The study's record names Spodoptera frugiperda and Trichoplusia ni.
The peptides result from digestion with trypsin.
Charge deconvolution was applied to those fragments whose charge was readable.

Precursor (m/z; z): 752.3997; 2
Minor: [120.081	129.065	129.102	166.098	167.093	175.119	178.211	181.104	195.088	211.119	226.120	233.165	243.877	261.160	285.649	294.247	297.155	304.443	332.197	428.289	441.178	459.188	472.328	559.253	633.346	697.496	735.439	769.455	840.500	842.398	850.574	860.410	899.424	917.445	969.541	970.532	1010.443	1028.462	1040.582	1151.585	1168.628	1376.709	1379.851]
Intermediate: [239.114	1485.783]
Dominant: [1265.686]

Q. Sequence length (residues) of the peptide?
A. Residues: 14.

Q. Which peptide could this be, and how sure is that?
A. HTPQAEAPAELLAR
Est. probability: 0.99

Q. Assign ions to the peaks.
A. 175.119 = y1+ | 211.119 = a2+ | 226.120 = int. PQ | 239.114 = b2+ | 297.155 = int. PQA | 472.328 = y4+ | 633.346 = y12++ | 769.455 = y7+ | 840.500 = y8+ | 969.541 = y9+ | 1040.582 = y10+ | 1151.585 = y11-NH3+ | 1168.628 = y11+ | 1265.686 = y12+